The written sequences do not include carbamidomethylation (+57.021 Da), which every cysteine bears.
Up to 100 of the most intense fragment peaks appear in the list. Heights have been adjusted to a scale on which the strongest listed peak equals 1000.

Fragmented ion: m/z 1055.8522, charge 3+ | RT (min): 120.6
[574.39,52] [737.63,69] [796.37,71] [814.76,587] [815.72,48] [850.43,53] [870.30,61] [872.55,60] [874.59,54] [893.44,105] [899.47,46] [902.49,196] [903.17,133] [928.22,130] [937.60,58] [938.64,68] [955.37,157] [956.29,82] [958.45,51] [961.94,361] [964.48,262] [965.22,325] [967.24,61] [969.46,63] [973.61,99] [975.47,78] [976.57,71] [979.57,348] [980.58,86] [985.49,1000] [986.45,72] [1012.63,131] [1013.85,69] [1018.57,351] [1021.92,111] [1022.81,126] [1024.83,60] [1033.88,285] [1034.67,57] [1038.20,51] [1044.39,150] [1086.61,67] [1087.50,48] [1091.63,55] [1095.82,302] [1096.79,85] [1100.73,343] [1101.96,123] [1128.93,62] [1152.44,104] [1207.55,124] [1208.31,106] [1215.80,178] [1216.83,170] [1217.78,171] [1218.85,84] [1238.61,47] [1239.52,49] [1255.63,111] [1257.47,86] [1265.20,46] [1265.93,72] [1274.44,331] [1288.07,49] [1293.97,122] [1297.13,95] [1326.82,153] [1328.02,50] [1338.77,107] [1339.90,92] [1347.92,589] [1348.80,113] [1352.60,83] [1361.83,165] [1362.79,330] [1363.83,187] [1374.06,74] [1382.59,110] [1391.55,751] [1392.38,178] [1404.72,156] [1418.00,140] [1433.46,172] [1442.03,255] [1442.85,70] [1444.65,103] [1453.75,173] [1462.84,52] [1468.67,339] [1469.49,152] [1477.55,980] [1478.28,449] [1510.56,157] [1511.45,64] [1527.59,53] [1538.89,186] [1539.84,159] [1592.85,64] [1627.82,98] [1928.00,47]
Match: IVATSFDEIFDGKDHKFDYSLYELANK (prob. 99%)
Modifications: none | Elemental formula: C146H213N33O46 | Calculated monoisotopic mass: 3164.5342 Da | Precursor error: +0.2 ppm | Backbone bonds with an ion: 20 of 26 | Measured neutral mass: 3164.535 Da | Residues the ladder does not order: D7-E8, G12-D14, H15-K16, E23-L24, A25-N26
Annotation: 574.39 y5 | 737.63 y6 | 814.76 y13²⁺ | 850.43 y7 | 902.49 b16²⁺ | 928.22 y23³⁺ | 937.60 y8 | 961.94 y24³⁺ | 964.48 y16²⁺ | 967.24 b17-H2O²⁺ | 985.49 y25³⁺ | 1018.57 y26³⁺ | 1021.92 y17²⁺ | 1033.88 b18²⁺ | 1086.61 y18-H2O²⁺ | 1095.82 y18²⁺ | 1100.73 y9 | 1152.44 y19²⁺ | 1215.80 y10 | 1238.61 b11 | 1265.20 y21-H2O²⁺ | 1274.44 y21²⁺ | 1338.77 y22-H2O²⁺ | 1347.92 y22²⁺ | 1362.79 y11 | 1363.83 y11 isotope | 1391.55 y23²⁺ | 1418.00 b24²⁺ | 1442.03 y24²⁺ | 1477.55 y25²⁺ | 1510.56 b26²⁺ | 1538.89 b14 | 1539.84 b14 isotope | 1627.82 y13 | 1928.00 y16

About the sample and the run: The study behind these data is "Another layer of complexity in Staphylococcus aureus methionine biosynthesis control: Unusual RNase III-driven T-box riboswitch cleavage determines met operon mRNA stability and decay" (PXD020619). Material from Staphylococcus aureus subsp. aureus str. Newman was analysed. The peptides come from proteins digested with trypsin. Frag. method: CID. Expect fragment mass errors of up to 0.5 m/z.